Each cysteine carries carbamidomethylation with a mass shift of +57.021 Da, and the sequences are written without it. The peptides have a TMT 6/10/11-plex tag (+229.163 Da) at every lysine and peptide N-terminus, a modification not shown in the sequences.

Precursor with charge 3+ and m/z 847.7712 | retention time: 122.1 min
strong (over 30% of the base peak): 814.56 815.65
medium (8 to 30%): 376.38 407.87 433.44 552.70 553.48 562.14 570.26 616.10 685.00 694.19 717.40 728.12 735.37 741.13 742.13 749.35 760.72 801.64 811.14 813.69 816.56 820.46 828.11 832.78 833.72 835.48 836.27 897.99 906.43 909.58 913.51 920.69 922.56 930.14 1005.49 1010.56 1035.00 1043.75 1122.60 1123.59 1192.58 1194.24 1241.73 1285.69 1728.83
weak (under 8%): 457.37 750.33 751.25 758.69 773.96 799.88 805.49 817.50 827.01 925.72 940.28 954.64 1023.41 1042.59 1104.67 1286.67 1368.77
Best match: NNEYGDTVYTIEVPFHGK
Confidence: confident
Alternative assignments: none
Monoisotopic mass: 2540.2953 Da | Mass error: -1.4 ppm | Explained intensity: 37% | Protein: StAR-related lipid transfer protein 3 (STARD3, Q14849) | Protein positions: 264-281 | Taxon: Homo sapiens | Order not fixed by the main ion series: N1-D6, I11-E12, F15-H16
Peak labels:
- y5, 814.56
- y2, 433.44
- y5++, 407.87
- b9, 1285.69
- b6, 922.56
- b10++, 694.19
- y1, 376.38
- b10-H2O++, 685.00
- b3-NH3 or y3, 570.26
- b8, 1122.60
- b7-H2O, 1005.49
- b8 isotope, 1123.59
- y12-H2O++, 801.64
- y4, 717.40
- b10-H2O, 1368.77
- b7, 1023.41
- b9 isotope, 1286.67
- y6++, 457.37
- b8-H2O, 1104.67
- y11-H2O++, 751.25

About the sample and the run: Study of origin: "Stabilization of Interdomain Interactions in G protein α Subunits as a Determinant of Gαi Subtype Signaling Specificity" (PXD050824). Derived from Homo sapiens. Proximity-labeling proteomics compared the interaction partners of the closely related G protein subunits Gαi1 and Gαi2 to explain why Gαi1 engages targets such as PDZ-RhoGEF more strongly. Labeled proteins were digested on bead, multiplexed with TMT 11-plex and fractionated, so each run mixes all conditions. The digesting enzyme was trypsin. Instrument and fragmentation method: Orbitrap Fusion, CID. Low-resolution MS/MS; allow 0.5 m/z on fragment masses.